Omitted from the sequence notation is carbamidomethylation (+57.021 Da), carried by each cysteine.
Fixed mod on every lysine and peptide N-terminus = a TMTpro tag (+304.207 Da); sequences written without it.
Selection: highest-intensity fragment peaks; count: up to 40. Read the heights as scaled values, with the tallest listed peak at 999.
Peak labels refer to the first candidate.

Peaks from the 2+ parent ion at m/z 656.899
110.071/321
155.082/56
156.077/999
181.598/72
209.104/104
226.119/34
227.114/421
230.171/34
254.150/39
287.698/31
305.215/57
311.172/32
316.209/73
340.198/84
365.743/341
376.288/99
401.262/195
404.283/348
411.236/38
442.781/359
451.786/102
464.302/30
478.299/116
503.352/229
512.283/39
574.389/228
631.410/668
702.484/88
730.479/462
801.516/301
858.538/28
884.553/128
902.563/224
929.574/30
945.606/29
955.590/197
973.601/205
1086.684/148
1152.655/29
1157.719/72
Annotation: 110.071 -> immonium H, 156.077 -> y1+, 209.104 -> y2-H2O+, 227.114 -> y2+, 305.215 -> intact tag, 340.198 -> y3+, 376.288 -> a1+, 404.283 -> b1+, 411.236 -> y4+, 503.352 -> b2+, 512.283 -> y5+, 574.389 -> b3+, 631.410 -> b4+, 702.484 -> a5+, 730.479 -> b5+, 801.516 -> b6+, 884.553 -> b7-H2O+, 902.563 -> b7+, 945.606 -> a8+, 955.590 -> b8-H2O+, 973.601 -> b8+, 1086.684 -> b9+, 1157.719 -> b10+
Matches:
* VVAGVATALAH, probability 99%
Modifications: only the fixed ones
Chemical formula: C53[13C]7H102N14[15N]2O16
Monoisotopic mass: 1311.7835 Da
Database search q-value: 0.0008
Neutral mass: 1311.783 Da
Specificity: one end was not made by the enzyme

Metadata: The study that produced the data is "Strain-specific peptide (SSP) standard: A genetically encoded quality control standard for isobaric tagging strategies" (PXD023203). The sample was sourced from Mus musculus. Experimental condition: material: liver; mixed channels: liver from 8 mouse strains (129S1/SvImJ, A/J, C57BL/6J, CAST/EiJ, NOD/ShiLtJ, NZO/HlLtJ, PWK/PhJ, WSB/EiJ). Cleavage enzyme: trypsin. Tandem mass spectra were obtained on Orbitrap Eclipse by means of HCD fragmentation.